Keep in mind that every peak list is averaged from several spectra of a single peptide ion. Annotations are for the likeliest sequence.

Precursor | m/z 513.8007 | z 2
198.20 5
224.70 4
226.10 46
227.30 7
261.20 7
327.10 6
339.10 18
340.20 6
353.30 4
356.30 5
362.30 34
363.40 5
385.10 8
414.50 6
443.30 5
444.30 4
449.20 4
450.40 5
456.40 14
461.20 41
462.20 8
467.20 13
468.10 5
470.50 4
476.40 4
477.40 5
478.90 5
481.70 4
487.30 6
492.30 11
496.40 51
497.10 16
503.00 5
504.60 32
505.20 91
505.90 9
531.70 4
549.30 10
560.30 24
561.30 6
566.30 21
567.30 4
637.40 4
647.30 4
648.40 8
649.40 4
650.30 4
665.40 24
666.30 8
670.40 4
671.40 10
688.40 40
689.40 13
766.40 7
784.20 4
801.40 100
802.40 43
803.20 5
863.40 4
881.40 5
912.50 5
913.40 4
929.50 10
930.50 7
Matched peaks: y2 (261.20), y3 (362.30), y4 (461.20), y5 (560.30), y6 (688.40), y7 (801.40), y8 (929.50), b2 (226.10), b3 (339.10), b4 (467.20), b5 (566.30), b6 (665.40), b7 (766.40), y4-H2O (443.30), y6-H2O (670.40), y6-NH3 (671.40), y8-NH3 (912.50), y8-H2O(2+) (456.40), b4-H2O (449.20), b5-NH3 (549.30), b6-H2O (647.30), b6-NH3 (648.40), b8-NH3 (863.40), a6 (637.40), p-H2O(2+) (505.20), y3 13C (363.40), y4 13C (462.20), b4 13C (468.10), y5 13C (561.30), b5 13C (567.30), b6-NH3 13C (649.40), b6 13C (666.30), y6 13C (689.40), y7 13C (802.40), y8-NH3 13C (913.40), y8 13C (930.50)
Candidate: PQLQVVTNK, probability 0.99
Molecular formula: C45H79N13O14
Calculated monoisotopic mass: 1025.5869 Da
Share of listed intensity explained: 74%
Cleavages seen: 7 of 8
Protein's organism: Escherichia coli

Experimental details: Organism(s): Escherichia coli. Tandem mass spectra were obtained by CID. Fragment m/z values are accurate only to about 0.5.